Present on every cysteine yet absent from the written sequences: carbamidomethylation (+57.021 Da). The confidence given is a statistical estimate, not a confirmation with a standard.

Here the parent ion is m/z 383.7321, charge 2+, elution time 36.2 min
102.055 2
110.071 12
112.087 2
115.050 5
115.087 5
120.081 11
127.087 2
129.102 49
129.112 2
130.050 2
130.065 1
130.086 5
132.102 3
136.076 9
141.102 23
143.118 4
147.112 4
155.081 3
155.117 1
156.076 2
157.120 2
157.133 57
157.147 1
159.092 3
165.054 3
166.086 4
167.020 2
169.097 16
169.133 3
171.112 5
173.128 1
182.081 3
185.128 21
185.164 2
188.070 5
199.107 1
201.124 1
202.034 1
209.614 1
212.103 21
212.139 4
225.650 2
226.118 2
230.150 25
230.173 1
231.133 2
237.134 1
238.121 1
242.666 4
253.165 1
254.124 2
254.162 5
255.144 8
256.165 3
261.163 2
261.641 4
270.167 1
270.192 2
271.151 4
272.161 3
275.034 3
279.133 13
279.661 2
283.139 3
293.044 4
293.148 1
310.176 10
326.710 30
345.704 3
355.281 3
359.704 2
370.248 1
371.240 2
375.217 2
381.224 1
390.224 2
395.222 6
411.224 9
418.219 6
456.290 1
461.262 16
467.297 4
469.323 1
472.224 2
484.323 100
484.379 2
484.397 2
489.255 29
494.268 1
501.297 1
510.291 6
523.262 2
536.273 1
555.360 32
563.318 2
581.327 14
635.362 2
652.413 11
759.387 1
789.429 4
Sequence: GGPAPRVL
Confidence in the match: high, 95%
Modified residues: none
Molecular formula: C34H59N11O9
Calculated monoisotopic mass: 765.4497 Da
Share of listed intensity explained: 32%
Precursor neutral mass: 765.450 Da
Peaks accounted for: 484.32 is y4, 555.36 is y5, 326.71 is y6++, 212.10 is b3, 652.41 is y6, 255.14 is a4, 115.05 is b2, 467.30 is y4-NH3, 242.67 is y4++, 132.10 is y1, 283.14 is b4, 375.22 is p-NH3++, 112.09 is Imm-R-NH3, 226.12 is GPA internal, 635.36 is b7, 129.11 is Imm-R, 370.25 is y3-NH3

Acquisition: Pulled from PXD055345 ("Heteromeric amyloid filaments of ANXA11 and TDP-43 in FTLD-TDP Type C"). Derived from Homo sapiens. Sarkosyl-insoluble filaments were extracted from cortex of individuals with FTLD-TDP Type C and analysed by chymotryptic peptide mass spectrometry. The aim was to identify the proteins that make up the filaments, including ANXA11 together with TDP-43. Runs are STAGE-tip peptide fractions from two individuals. The sample: material: prefrontal cortex, sarkosyl-insoluble filament extract; clinical group: FTLD-TDP type C; extract: sarkosyl-insoluble, chymotrypsin digest; fraction: 3. Proteins were digested with chymotrypsin. Spectra were acquired by HCD fragmentation; the instrument was Q Exactive Plus.